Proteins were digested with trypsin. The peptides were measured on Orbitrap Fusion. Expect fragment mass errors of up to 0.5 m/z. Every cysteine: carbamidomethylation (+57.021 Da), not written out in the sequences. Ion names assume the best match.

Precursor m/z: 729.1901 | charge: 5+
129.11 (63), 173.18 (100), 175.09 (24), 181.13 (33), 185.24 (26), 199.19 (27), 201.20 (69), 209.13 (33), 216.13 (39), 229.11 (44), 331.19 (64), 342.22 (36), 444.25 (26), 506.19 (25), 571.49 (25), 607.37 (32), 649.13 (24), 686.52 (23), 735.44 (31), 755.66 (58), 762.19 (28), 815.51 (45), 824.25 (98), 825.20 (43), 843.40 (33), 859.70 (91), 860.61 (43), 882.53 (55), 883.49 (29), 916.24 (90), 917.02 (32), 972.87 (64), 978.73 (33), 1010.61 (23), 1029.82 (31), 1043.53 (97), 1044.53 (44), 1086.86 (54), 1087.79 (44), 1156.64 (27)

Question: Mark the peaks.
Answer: y1 (175.09), y4 (607.37), y5 (735.44), y6 (882.53), y7 (1010.61), y7^2 (506.19), y12^2 (755.66), y14^2 (859.70), y15^2 (916.24), y16^2 (972.87), y16^3 (649.13), y17^3 (686.52), y18^2 (1086.86), b2 (201.20), b5 (571.49), b7 (815.51), b9 (1043.53), b10 (1156.64), a2 (173.18), y6 iso1 (883.49), b9 iso1 (1044.53)

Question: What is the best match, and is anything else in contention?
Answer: SIEKLEDLDLVSQDLLIAHAGELEKFQWFVR (very high)

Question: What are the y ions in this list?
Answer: y1, y4, y5, y6, y7, y12, y14, y15, y16, y17 and y18.